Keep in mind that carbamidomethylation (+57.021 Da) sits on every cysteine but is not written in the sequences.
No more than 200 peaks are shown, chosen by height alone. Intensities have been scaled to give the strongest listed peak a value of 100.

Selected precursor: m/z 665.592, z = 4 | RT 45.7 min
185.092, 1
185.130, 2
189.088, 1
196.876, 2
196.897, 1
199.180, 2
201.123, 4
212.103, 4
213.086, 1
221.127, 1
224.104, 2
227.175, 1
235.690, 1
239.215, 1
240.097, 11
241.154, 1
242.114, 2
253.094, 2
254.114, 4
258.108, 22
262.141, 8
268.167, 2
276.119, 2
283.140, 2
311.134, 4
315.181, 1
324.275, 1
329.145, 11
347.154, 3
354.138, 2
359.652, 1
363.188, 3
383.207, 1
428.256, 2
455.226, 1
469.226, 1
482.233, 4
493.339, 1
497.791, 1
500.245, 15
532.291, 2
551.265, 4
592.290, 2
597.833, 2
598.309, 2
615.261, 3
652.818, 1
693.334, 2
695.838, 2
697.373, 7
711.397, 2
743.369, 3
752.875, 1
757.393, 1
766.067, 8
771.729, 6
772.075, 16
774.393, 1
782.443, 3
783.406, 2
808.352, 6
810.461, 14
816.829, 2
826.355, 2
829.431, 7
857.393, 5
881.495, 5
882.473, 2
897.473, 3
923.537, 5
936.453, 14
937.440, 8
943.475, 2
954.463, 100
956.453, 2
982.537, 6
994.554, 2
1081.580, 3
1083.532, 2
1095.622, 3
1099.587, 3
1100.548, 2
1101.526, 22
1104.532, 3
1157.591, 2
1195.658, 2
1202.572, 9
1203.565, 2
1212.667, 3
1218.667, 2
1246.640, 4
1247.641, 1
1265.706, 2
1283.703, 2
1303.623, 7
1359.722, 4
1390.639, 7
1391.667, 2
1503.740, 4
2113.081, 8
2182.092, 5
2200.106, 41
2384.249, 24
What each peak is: 262.14 = y(2) +DK | 363.19 = y(3) +T | 500.25 = y(4) +H | 615.26 = y(5) +D | 743.37 = y(6) +K | 857.39 = y(7) +N | 954.46 = y(8) +P | 1101.53 = y(9) +F | 551.27 = y(9)++ | 1202.57 = y(10) +T | 1303.62 = y(11) +T | 1390.64 = y(12) +S | 695.84 = y(12)++ | 1503.74 = y(13) +L | 943.48 = y(16)++ +PWV | 2113.08 = y(18) +AR | 2200.11 = y(19) +S | 1100.55 = y(19)++ | 771.73 = y(20)+++ +L | 2384.25 = y(21) +A | 276.12 = b(3) +SST | 347.15 = b(4) +A | 774.39 = b(8) | 482.23 = y(4)-H2O | 242.11 = y(4)-NH3++ | 936.45 = y(8)-H2O | 937.44 = y(8)-NH3 | 469.23 = y(8)-NH3++ | 1083.53 = y(9)-H2O | 2182.09 = y(19)-H2O | 258.11 = b(3)-H2O | 329.15 = b(4)-H2O | 757.39 = b(8)-NH3 | 185.13 = internal-AL | 189.09 = internal-ST | 201.12 = internal-LS | 212.10 = internal-PN | 253.09 = internal-DH | 354.14 = internal-DHT | 383.21 = internal-PWV | 455.23 = internal-PNKD | 693.33 = internal-PNKDHT | 1203.57 = y(10) isotope
Call: SSTALSARPWVLSTTFPNKDHTDK (near certain, 99%)
Modifications: none | Calculated monoisotopic mass: 2658.3402 Da | Backbone bonds with an ion: 17 of 23 | Protein: UBX domain-containing protein 1 (SMACR_03176, A0A8S8ZYP6) | Stretches of unproven order: S1-T3, A7-R8, P9-V11, D23-K24

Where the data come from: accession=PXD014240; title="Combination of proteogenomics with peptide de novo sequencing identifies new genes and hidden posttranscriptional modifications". Source species: Sordaria macrospora. Sample conditions: strain: R19027 (wild type); genotype: wild type; genome: PRJNA391581; material: mycelium; time: 7 days; medium: BMM liquid medium; method: trypsin digestion, pH 8. Digested with trypsin.